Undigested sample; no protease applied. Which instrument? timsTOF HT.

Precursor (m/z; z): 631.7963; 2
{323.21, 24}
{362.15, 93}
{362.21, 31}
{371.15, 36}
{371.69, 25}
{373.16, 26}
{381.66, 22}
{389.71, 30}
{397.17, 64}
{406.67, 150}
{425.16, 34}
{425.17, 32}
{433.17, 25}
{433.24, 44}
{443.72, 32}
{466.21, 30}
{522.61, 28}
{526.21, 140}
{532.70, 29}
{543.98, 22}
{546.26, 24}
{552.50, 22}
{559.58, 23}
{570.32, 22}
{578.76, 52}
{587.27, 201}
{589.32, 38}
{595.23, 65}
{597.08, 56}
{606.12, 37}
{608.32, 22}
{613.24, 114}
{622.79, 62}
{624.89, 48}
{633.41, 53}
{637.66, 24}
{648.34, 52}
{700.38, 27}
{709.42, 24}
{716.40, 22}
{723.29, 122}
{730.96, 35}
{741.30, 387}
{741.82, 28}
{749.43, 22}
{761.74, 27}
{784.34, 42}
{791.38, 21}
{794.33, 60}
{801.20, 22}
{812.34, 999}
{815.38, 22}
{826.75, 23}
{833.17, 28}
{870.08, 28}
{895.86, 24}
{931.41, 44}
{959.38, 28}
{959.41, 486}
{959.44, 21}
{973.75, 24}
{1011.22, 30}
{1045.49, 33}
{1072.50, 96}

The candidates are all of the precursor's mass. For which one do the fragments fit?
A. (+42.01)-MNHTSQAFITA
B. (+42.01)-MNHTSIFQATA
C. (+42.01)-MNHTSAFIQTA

Best fit: A
Series b and y, matched ions: 10 for A, 5 for B and 5 for C.

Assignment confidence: very strong
What each peak is: 425.16 -> b3 +(+42.01)-MNH, 526.21 -> b4 +T, 613.24 -> b5 +S, 741.30 -> b6 +Q, 371.15 -> b6++, 812.34 -> b7 +A, 406.67 -> b7++, 959.41 -> b8 +F, 1072.50 -> b9 +I, 587.27 -> b10++ +T, 595.23 -> b5-H2O, 723.29 -> b6-H2O, 362.15 -> b6-H2O++, 794.33 -> b7-H2O, 578.76 -> b10-NH3++, 397.17 -> a3, 784.34 -> a7, 931.41 -> a8, 622.79 -> precursor-H2O++, 362.21 -> FIT internal